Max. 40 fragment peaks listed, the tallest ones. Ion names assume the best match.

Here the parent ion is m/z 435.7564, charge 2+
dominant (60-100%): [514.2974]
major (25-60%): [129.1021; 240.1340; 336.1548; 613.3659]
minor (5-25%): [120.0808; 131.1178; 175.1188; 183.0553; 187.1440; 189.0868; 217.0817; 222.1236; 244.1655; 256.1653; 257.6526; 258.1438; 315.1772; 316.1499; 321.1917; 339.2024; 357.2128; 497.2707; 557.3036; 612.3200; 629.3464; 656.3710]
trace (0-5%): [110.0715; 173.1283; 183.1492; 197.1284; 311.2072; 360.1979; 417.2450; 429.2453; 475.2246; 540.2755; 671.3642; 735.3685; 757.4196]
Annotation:
  175.12 y1
  197.13 int. VP
  240.13 b2-H2O
  257.65 y4^2+
  258.14 b2
  339.20 b3-H2O
  357.21 b3
  417.25 y3
  497.27 y4-NH3
  514.30 y4
  613.37 y5
Candidate sequences:
1. EKVPLER (0.95)
Chemical formula: C38H67N11O12; Error: +1.4 ppm; Explained intensity: 49%; Bond coverage: 4 of 6; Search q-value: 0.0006; Protein match: Protein arginine methyltransferase NDUFAF7, mitochondrial (NDUFAF7, Q7L592); Protein positions: 172-178

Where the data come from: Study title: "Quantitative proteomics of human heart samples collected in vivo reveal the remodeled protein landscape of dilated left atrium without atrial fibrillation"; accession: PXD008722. The sample under study is from Homo sapiens. The sample: material: right atrium biopsy; clinical group: mitral valve regurgitation; fraction: 11. The protease used was trypsin. MS instrument: Q Exactive | fragmentation: HCD.